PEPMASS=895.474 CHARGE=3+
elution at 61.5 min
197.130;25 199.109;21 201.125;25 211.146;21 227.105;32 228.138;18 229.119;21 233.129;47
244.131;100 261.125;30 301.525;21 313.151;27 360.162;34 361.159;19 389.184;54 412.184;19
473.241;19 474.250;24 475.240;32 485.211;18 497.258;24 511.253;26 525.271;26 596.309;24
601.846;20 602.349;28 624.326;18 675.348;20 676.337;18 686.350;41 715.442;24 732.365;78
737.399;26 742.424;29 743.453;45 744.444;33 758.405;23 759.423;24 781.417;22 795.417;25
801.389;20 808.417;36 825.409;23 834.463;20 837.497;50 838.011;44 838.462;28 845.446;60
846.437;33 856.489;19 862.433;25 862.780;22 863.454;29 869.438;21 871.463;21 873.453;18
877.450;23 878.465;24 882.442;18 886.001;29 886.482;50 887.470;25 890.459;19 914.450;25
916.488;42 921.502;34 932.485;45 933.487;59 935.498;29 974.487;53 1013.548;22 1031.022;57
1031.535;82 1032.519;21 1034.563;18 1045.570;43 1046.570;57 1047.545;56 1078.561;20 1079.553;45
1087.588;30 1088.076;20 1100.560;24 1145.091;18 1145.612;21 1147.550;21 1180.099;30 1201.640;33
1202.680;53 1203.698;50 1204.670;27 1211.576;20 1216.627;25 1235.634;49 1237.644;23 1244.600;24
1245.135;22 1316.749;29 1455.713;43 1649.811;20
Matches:
1. VPEANILGQIGHGYK(fo)YAIGSLNEGR [good, 90%]
Mods: formylation on K15; Calculated monoisotopic mass: 2683.3718 Da; Backbone bonds with an ion: 13 of 24; Observed mass: 2683.400 Da
What each peak is: 675.35 [y6+]; 732.37 [y7+]; 845.45 [y8+]; 916.49 [y9+]; 1079.55 [y10+]; 1235.63 [y11+]; 1455.71 [y13+]; 1649.81 [y15+]; 825.41 [y15++]; 974.49 [y18++]; 1031.02 [y19++]; 1087.59 [y20++]; 1180.10 [y22++]; 197.13 [b2+]; 511.25 [b5+]; 624.33 [b6+]; 1078.56 [y20-H2O++]; 412.18 [PEAN internal]; 525.27 [PEANI internal]

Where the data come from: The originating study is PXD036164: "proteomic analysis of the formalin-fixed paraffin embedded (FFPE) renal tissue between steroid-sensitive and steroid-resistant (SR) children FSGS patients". The origin of the sample is Homo sapiens. Pediatric focal segmental glomerulosclerosis patients were compared by steroid response to find proteins and pathways linked to steroid resistance. Formalin-fixed paraffin-embedded renal biopsies from steroid-sensitive and steroid-resistant patients were profiled by label-free LC-MS/MS proteomics. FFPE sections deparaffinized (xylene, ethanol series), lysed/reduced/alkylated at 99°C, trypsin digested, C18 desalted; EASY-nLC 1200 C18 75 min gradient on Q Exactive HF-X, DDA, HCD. Sample details: material: kidney biopsy, formalin-fixed paraffin-embedded; clinical group: focal segmental glomerulosclerosis (children). The protein sample was treated with trypsin for digestion. The peptide ions were fragmented by HCD.